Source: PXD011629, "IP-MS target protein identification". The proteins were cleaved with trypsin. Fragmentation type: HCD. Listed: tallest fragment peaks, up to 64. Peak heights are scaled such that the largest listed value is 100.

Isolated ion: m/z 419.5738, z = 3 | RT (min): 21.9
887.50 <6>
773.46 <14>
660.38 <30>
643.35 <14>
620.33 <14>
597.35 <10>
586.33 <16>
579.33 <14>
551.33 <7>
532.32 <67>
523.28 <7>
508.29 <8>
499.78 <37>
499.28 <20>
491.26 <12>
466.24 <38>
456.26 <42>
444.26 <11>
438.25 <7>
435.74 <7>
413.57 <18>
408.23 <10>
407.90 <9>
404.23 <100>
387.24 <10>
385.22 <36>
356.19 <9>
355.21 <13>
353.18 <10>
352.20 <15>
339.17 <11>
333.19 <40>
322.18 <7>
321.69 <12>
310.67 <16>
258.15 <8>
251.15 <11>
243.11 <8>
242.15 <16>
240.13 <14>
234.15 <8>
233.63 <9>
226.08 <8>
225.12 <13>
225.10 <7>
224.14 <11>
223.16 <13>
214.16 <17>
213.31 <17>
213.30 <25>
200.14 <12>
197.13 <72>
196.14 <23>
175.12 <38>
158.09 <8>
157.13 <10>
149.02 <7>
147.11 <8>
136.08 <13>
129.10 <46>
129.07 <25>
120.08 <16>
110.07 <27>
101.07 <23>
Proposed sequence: QIQNLQKAGTR (99%)
Formula: C52H93N19O17 | Monoisotopic mass: 1255.6997 Da | Explained intensity: 58% | Bond coverage: 8 of 10 | Source protein: cAMP-dependent protein kinase type I-alpha regulatory subunit (PRKAR1A, P10644) | Protein's organism: Homo sapiens
Interpreted peaks: a1 at 101.07; int AG at 129.07; y1-NH3 at 158.09; y1 at 175.12; int KA at 200.14; a2 at 214.16; b2-H2O at 224.14; b2-NH3 at 225.12; b2 at 242.15; int QN at 243.11; y5-NH3^2 at 258.15; y6-H2O^2 at 321.69; y6-NH3^2 at 322.18; y3 at 333.19; b3-H2O at 352.20; b3-NH3 at 353.18; int IQN at 356.19; int QKAG at 385.22; y7^2 at 387.24; y4 at 404.23; precursor-H2O^3 at 413.57; y8-NH3^2 at 435.74; y8^2 at 444.26; b4-H2O at 466.24; y9-H2O^2 at 499.28; y9-NH3^2 at 499.78; y9^2 at 508.29; y5 at 532.32; b5-H2O at 579.33; y6-NH3 at 643.35; y6 at 660.38; y7 at 773.46; y8 at 887.50